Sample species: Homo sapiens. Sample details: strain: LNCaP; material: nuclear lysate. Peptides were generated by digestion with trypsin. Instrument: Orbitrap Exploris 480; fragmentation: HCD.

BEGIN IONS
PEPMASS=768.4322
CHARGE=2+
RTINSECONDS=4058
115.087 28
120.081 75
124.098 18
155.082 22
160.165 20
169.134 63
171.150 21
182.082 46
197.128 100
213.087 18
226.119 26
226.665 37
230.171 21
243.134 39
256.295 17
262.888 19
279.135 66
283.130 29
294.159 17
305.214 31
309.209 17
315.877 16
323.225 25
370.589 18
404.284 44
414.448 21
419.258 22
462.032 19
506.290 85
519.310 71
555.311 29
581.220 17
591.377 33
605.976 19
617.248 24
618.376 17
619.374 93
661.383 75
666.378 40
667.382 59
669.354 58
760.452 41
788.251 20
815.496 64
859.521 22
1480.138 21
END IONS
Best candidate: [+304.2071]-NSLPVPVLETY
Posterior probability: 99%
Modifications: a TMTpro tag on the N-terminus
Chemical formula: C65[13C]7H115N13[15N]2O21
Calculated mass: 1534.8568 Da
Precursor error: -4.5 ppm
Backbone bonds with an ion: 6 of 10
Protein match: Actin-binding protein WASF2 (WASF2, Q9Y6W5)
Location: 114-124
Organism: Homo sapiens
Observed mass: 1534.850 Da
Order not shown by the fragments: P4-V5, P6-E9
Assignments: {"182.082": "y1+ +Y", "283.130": "y2+ +T", "419.258": "b1+ +[+304.2071]-N", "506.290": "b2+ +S", "619.374": "b3+ +L", "815.496": "b5+ +PV", "591.377": "a3+", "305.214": "tag ion"}